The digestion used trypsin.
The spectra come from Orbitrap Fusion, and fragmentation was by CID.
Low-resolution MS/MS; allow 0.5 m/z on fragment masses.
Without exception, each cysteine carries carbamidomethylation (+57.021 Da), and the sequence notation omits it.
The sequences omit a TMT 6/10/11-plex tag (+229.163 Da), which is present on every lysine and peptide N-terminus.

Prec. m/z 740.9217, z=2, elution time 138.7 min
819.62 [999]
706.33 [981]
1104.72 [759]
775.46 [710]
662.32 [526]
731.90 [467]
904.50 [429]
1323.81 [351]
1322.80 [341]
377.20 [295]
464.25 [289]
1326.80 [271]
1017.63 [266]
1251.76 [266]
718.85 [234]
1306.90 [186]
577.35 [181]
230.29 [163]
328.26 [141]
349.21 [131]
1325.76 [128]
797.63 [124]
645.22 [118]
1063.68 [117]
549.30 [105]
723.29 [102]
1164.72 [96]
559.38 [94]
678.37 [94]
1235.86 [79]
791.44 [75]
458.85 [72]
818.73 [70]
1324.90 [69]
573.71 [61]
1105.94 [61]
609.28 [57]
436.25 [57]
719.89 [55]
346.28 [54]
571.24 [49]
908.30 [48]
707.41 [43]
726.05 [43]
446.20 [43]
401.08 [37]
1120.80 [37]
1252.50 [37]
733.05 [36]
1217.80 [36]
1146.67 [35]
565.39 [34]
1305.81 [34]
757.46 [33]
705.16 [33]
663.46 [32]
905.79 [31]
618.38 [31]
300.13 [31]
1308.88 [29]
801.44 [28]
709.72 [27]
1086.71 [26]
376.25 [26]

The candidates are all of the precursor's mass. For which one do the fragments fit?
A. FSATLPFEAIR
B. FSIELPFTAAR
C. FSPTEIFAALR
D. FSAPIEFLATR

Answer: B
Count the b and y ions that match: 5 for A, 15 for B, 10 for C and 5 for D.

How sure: very high, 99%
What each peak is:
y(5)+: 565.39
y(6)+: 662.32
y(7)+: 775.46
y(8)+: 904.50
y(9)+: 1017.63
y(10)+: 1104.72
b(1)+: 377.20
b(2)+: 464.25
b(3)+: 577.35
b(4)+: 706.33
b(5)+: 819.62
b(7)+: 1063.68
b(8)+: 1164.72
b(9)+: 1235.86
b(10)+: 1306.90
y(3)-NH3+: 300.13
y(6)-NH3+: 645.22
y(7)-H2O+: 757.46
y(10)-H2O+: 1086.71
b(2)-H2O+: 446.20
b(3)-H2O+: 559.38
b(5)-H2O+: 801.44
b(8)-H2O+: 1146.67
b(9)-H2O+: 1217.80
a(1)+: 349.21
a(2)+: 436.25
a(3)+: 549.30
a(4)+: 678.37
a(5)+: 791.44
precursor-H2O++: 731.90
y(6)+ iso1: 663.46
b(4)+ iso1: 707.41